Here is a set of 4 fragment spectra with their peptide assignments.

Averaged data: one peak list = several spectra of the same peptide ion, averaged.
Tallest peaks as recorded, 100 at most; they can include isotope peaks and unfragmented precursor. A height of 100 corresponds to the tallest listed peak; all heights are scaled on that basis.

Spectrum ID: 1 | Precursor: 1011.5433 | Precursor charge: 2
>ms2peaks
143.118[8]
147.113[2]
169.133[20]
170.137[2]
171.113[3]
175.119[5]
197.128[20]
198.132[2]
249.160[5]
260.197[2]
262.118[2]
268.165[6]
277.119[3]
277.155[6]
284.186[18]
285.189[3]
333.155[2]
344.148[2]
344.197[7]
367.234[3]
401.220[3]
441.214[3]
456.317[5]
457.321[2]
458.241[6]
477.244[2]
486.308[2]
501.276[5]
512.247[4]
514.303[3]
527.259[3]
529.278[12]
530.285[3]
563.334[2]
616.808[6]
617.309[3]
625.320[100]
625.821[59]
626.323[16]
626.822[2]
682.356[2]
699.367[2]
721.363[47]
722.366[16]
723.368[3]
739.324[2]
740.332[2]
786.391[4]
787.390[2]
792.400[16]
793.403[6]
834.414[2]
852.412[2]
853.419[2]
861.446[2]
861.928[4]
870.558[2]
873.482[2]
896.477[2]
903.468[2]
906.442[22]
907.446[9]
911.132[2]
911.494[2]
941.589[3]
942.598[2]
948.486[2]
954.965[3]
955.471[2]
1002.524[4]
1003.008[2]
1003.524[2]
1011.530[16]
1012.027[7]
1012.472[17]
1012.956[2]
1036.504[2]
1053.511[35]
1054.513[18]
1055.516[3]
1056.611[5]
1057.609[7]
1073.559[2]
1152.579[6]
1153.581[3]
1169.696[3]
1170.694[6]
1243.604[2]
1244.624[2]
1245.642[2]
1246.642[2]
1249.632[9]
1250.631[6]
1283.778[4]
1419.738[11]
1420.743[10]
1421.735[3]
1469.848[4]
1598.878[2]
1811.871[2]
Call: LYF(+0.98)EGELIDAATNKPVIK (confidence 90%)
Annotated peaks:
  147.113 y1
  249.160 a2
  260.197 y2
  277.155 b2
  456.317 y4
  457.321 y4 iso1
  853.419 b7
  870.558 y8
  873.482 y16^2
  941.589 y9
  942.598 y9 iso1
  948.486 b8-H2O
  954.965 y17^2
  955.471 y17^2 iso1
  1002.524 p-H2O^2
  1003.008 p-NH3^2
  1003.524 p-NH3^2 iso1
  1056.611 y10
  1152.579 b10
  1153.581 b10 iso1
  1169.696 y11

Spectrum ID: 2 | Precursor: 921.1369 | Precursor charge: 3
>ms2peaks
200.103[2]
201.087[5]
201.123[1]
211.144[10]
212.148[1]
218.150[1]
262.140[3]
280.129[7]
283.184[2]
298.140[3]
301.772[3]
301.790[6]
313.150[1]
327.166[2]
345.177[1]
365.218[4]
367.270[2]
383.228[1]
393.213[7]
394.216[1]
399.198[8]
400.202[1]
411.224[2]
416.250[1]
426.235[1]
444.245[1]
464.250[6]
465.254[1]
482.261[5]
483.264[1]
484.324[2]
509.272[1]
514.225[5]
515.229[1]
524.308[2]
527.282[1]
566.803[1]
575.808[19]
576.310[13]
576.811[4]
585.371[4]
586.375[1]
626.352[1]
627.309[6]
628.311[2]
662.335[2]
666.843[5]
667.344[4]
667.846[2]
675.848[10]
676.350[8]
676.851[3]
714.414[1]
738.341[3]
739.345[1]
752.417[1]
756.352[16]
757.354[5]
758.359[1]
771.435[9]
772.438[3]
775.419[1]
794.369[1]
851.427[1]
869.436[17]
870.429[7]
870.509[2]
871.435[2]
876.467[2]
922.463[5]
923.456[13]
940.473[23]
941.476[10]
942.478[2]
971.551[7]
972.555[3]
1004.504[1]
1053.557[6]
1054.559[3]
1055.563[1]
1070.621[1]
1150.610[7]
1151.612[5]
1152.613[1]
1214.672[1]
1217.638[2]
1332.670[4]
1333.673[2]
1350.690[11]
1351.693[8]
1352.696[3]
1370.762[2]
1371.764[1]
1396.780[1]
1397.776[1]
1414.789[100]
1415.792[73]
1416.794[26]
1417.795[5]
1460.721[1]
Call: AANKFPAIIY(+79.97)GGKEAPLAIELDHDK (confidence 90%)
Annotated peaks:
  200.103 y3^2
  201.087 internal-EA
  211.144 internal-PL
  212.148 internal-PL iso1
  262.140 y2
  280.129 internal-EAP-H2O
  298.140 internal-EAP
  399.198 y3
  400.202 y3 iso1
  411.224 internal-EAPL
  426.235 internal-KEAP
  514.225 y4
  515.229 y4 iso1
  524.308 internal-PLAIE
  527.282 y9^2
  566.803 y10-H2O^2
  575.808 y10^2
  576.310 y10^2 iso1
  576.811 y10^2 iso2
  627.309 y5
  628.311 y5 iso1
  666.843 y12-H2O^2
  667.344 y12-H2O^2 iso1
  667.846 y12-H2O^2 iso2
  675.848 y12^2
  676.350 y12^2 iso1
  676.851 y12^2 iso2
  738.341 y6-H2O
  739.345 y6-H2O iso1
  756.352 y6
  757.354 y6 iso1
  758.359 y6 iso2
  851.427 y7-H2O
  869.436 y7
  870.429 y7 iso1
  871.435 y7 iso2
  940.473 y8
  941.476 y8 iso1
  942.478 y8 iso2
  1053.557 y9
  1054.559 y9 iso1
  1055.563 y9 iso2
  1150.610 y10
  1151.612 y10 iso1
  1152.613 y10 iso2
  1332.670 y12-H2O
  1333.673 y12-H2O iso1
  1350.690 y12
  1351.693 y12 iso1
  1352.696 y12 iso2

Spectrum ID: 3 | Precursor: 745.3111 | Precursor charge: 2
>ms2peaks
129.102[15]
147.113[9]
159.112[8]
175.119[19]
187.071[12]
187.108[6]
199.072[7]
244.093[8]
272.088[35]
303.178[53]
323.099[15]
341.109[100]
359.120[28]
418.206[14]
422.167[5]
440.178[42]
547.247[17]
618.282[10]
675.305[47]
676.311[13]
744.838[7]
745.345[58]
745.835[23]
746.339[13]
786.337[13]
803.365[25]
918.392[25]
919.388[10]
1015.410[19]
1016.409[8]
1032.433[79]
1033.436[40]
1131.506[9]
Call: (+27.99)-GGESVNDQGAEDQR (confidence 85%); GGES(+27.99)VNDQGAEDQR (confidence 10%)
Annotated peaks (first sequence):
  159.112 internal-SV-CO
  175.119 y1
  187.071 internal-GE
  187.108 internal-SV
  244.093 a3
  272.088 b3
  303.178 y2
  341.109 b4-H2O
  359.120 b4
  418.206 y3
  440.178 b5-H2O
  547.247 y4
  618.282 y5
  675.305 y6
  676.311 y6 iso1
  786.337 y7-NH3
  803.365 y7
  918.392 y8
  919.388 y8 iso1
  1015.410 y9-NH3
  1016.409 y9-NH3 iso1
  1032.433 y9
  1033.436 y9 iso1
  1131.506 y10

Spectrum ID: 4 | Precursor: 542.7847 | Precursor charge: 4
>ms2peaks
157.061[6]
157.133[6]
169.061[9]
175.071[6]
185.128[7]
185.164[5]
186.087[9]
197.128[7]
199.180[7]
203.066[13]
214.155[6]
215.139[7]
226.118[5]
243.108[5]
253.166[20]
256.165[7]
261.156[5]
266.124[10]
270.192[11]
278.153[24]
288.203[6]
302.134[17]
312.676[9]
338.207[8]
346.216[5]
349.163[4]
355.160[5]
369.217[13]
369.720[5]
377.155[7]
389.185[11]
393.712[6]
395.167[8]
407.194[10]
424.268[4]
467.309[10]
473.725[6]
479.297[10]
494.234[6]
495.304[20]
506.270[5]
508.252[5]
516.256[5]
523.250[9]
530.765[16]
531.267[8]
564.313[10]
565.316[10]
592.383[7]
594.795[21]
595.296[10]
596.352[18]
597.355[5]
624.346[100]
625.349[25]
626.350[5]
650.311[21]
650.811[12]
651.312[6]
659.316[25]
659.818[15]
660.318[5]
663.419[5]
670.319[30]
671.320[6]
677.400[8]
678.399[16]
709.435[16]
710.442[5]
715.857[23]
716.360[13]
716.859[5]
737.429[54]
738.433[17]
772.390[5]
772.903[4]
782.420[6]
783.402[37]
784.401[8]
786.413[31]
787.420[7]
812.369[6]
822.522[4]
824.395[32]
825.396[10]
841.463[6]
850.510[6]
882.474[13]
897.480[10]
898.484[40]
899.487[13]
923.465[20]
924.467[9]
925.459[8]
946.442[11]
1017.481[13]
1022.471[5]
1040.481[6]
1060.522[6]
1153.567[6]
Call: LR(+0.98)PGAELLEGAHVGNFVEMK (confidence 90%); LRPGAELLEGAHVGN(+0.98)FVEMK (confidence 5%)
Annotated peaks (first sequence):
  226.118 internal-PGA
  253.166 b2-H2O
  266.124 internal-GAH
  278.153 y2
  355.160 internal-PGAE
  389.185 y3-H2O
  395.167 internal-EGAH
  407.194 y3
  530.765 y9^2
  531.267 y9^2 iso1
  594.795 y11^2
  595.296 y11^2 iso1
  650.311 y12-H2O^2
  650.811 y12-H2O^2 iso1
  651.312 y12-H2O^2 iso2
  659.316 y12^2
  659.818 y12^2 iso1
  660.318 y12^2 iso2
  715.857 y13^2
  716.360 y13^2 iso1
  716.859 y13^2 iso2
  824.395 y7
  825.396 y7 iso1
  923.465 y8
  924.467 y8 iso1
  925.459 y8 iso2
  1060.522 y9

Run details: Derived from Escherichia coli. Fragmented by HCD.